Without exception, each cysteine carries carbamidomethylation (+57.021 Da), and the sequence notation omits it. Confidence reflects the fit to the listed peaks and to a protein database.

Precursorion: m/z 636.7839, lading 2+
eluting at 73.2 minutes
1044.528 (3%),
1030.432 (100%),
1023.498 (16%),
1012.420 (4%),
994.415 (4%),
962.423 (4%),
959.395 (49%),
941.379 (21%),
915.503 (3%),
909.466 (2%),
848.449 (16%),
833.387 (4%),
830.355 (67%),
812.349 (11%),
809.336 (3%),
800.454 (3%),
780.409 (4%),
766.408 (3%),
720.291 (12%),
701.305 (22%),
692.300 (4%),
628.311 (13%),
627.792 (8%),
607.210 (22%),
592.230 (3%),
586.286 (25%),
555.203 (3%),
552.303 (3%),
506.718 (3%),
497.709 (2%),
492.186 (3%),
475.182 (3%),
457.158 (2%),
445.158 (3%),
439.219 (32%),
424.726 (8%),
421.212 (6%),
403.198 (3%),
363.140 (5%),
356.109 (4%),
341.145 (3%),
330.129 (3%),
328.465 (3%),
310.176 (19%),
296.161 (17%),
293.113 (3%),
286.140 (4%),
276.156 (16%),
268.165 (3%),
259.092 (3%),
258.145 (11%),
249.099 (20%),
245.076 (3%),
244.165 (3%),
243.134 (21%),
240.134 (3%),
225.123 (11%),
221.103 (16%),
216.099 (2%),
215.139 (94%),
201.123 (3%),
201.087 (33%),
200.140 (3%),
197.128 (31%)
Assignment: Q[Deamidated]IAEEDFYEK (0.99)
Modifications: deamidation on Q1; Elemental formula: C57H81N11O22; Calculated mass: 1271.5558 Da; Source protein: DNA replication licensing factor MCM7 (MCM7, P33993); Protein positions: 326-335; Species: Homo sapiens; Measured neutral mass: 1271.553 Da; Order not shown by the fragments: Q1-I2, E9-K10
Peak assignments:
m/z 1030.432: y8
m/z 215.139: a2
m/z 830.355: y6
m/z 959.395: y7
m/z 201.087: internal-AE
m/z 439.219: y3
m/z 586.286: y4
m/z 701.305: y5
m/z 941.379: y7-H2O
m/z 243.134: b2
m/z 296.161: b3-H2O
m/z 276.156: y2
m/z 812.349: y6-H2O
m/z 258.145: y2-H2O
m/z 225.123: b2-H2O
m/z 421.212: y3-H2O
m/z 1012.420: y8-H2O
m/z 245.076: internal-ED
m/z 445.158: internal-AEED
m/z 259.092: internal-EE
m/z 330.129: internal-AEE
m/z 555.203: internal-EDFY
m/z 293.113: internal-YE
m/z 506.718: y8-H2O++

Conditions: The material is from Homo sapiens. Sample details: run type: fraction series; material: cell lysate tryptic digest; method: 2D SCX-RP UHPLC-MS/MS, long gradients; fraction: SCX 10 mM salt step. Digestion enzyme: trypsin. For these spectra the fragmentation method was HCD.